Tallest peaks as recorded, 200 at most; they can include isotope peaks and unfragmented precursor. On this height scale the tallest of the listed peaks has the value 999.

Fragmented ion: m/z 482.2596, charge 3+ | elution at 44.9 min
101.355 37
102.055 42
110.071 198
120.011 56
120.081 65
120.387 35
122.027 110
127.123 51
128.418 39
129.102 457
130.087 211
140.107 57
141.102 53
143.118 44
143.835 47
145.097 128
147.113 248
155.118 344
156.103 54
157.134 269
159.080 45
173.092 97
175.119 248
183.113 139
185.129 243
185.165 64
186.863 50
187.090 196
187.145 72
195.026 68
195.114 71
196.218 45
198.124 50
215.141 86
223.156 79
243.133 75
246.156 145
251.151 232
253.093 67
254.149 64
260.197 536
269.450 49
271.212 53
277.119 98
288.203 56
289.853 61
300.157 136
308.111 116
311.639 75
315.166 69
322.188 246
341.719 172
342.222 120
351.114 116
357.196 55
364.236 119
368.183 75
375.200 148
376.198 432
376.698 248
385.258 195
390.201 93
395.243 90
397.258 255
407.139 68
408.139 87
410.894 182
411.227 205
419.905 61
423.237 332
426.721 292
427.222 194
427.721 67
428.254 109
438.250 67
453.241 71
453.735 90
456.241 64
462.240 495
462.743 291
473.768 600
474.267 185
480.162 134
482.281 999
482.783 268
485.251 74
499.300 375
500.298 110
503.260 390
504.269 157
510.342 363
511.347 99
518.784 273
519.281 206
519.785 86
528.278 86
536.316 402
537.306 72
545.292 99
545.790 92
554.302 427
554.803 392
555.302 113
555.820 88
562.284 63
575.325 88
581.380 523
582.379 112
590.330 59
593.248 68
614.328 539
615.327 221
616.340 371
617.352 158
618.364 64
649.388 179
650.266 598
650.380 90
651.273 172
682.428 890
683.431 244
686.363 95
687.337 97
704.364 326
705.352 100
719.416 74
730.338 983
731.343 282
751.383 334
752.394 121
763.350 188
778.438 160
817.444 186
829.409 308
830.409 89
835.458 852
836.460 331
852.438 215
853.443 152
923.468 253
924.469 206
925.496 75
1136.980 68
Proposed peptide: C[Cysteinyl]KELGITALHIK
Reliability: very likely
Mods: cysteinylation on C1
Monoisotopic mass: 1443.7578 Da
Mass error: -0.6 ppm
Backbone bonds with an ion: 10 of 11
From protein: Small ribosomal subunit protein uS11 (RPS14, P62263)
Protein's organism: Homo sapiens
Residues the ladder does not order: C1-K2
What each peak is: 102.055 (immonium E), 110.071 (immonium H), 129.102 (y_1-H2O), 130.087 (y_1-NH3), 147.113 (y_1), 195.026 (a_1), 260.197 (y_2), 300.157 (int(ELG)), 322.188 (int(ALH)), 341.719 (y_6(2+)), 342.222 (y_6(2+) isotope), 351.114 (b_2), 364.236 (int(LHI)), 397.258 (y_3), 423.237 (int(TALH)), 428.254 (int(KELG)), 480.162 (b_3), 510.342 (y_4), 511.347 (y_4 isotope), 581.380 (y_5), 582.379 (y_5 isotope), 593.248 (b_4), 650.266 (b_5), 651.273 (b_5 isotope), 682.428 (y_6), 683.431 (y_6 isotope), 763.350 (b_6)

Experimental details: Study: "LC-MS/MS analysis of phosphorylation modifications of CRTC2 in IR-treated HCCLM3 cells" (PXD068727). Species sampled: Homo sapiens. Digestion was done with trypsin. Fragmentation was carried out by HCD, with Orbitrap Eclipse as the instrument.